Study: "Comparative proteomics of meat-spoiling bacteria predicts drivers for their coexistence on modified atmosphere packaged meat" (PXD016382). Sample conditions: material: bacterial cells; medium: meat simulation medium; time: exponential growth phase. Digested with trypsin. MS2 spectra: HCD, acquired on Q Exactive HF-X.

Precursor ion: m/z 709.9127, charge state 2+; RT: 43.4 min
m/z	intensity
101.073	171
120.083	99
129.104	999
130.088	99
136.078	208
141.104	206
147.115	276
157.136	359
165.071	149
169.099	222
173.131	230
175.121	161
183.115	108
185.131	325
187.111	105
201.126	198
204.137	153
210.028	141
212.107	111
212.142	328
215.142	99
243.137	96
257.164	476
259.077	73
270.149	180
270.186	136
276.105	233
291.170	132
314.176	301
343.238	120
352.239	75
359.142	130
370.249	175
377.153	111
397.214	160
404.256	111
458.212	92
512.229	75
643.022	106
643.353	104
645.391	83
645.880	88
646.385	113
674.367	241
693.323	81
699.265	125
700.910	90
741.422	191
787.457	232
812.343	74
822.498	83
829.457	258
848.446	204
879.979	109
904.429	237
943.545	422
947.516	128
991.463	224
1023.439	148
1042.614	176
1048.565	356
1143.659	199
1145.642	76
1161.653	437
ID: RIIGLPGDTVSYK
Estimated probability: 0.55
Not ruled out: LAAKKM(+15.99)INELSGK [0.20]; anything else [0.25]
Different peptides fit this precursor.
Annotation (best match): 147.12 (y1); 397.21 (y3); 822.50 (b8); 130.09 (y1-NH3); 700.91 (precursor-H2O 2+); 136.08 (immonium Y)